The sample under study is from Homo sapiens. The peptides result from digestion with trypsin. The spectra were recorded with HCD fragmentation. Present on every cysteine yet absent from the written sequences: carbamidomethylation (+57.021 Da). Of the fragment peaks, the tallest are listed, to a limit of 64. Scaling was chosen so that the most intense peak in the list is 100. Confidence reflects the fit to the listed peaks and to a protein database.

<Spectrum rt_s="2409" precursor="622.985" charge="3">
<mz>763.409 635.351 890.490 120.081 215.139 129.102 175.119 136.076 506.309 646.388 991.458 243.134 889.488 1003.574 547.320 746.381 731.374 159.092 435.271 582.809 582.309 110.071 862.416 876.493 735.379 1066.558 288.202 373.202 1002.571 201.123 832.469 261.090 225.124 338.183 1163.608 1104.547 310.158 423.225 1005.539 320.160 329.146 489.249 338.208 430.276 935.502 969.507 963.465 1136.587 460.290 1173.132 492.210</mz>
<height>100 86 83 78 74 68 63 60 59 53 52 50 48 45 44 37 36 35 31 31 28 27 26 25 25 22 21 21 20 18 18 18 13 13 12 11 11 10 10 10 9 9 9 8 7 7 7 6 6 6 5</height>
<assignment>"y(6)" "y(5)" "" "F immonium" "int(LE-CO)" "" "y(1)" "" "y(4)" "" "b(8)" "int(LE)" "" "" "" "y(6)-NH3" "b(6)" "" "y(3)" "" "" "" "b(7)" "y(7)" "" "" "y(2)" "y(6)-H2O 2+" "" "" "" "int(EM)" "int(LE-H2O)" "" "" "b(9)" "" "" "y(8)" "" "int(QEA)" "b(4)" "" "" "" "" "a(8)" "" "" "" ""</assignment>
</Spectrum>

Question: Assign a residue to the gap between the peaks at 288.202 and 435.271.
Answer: Observed 147.069, residue mass 147.068, matched to phenylalanine (F).

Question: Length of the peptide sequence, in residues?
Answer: 15 amino acid residues.

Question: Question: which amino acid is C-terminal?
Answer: Arginine, R.

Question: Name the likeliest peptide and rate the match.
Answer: KMTQLEMEIQEAFLR
Match confidence: 99%

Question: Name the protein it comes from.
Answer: DENN domain-containing protein 4C (DENND4C, Q5VZ89), residues 554 to 568.